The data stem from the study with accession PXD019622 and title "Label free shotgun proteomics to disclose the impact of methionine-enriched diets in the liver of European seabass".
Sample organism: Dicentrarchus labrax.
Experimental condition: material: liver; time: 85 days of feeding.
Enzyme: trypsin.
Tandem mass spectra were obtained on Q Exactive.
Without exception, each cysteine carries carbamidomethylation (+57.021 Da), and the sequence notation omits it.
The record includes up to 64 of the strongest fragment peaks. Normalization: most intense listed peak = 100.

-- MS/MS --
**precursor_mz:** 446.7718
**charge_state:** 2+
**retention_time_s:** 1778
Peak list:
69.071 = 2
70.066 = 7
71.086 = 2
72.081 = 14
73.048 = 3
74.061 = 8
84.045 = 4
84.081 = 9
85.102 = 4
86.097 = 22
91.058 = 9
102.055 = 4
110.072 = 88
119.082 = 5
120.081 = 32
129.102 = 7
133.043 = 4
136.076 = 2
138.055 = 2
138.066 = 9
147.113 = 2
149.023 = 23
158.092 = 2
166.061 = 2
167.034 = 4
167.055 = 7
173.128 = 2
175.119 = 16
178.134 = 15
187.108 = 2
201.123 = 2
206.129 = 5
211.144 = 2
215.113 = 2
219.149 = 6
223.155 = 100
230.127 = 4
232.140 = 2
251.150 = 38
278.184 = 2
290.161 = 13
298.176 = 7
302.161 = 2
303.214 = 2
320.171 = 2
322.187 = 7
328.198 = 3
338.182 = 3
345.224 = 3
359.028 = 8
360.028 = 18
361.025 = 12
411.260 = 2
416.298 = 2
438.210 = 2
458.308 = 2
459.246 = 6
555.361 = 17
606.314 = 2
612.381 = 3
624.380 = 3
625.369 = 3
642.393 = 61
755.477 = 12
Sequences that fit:
- HISPLIGR (near certain)
Modified residues: none | Explained intensity: 60% | Bonds covered: 7 of 7 | Precursor neutral mass: 891.529 Da | Stretches of unproven order: none
Ions assigned: 70.066: imm. P; 86.097: imm. L/I; 110.072: imm. H; 158.092: y1-NH3; 173.128: int(IS-CO); 175.119: y1; 201.123: int(IS); 211.144: int(PL); 215.113: y2-NH3; 223.155: a2; 232.140: y2; 251.150: b2; 278.184: y5 2+; 298.176: int(ISP); 320.171: b3-H2O; 328.198: y3-NH3; 338.182: b3; 345.224: y3; 411.260: int(ISPL); 458.308: y4; 555.361: y5; 624.380: y6-H2O; 625.369: y6-NH3; 642.393: y6; 755.477: y7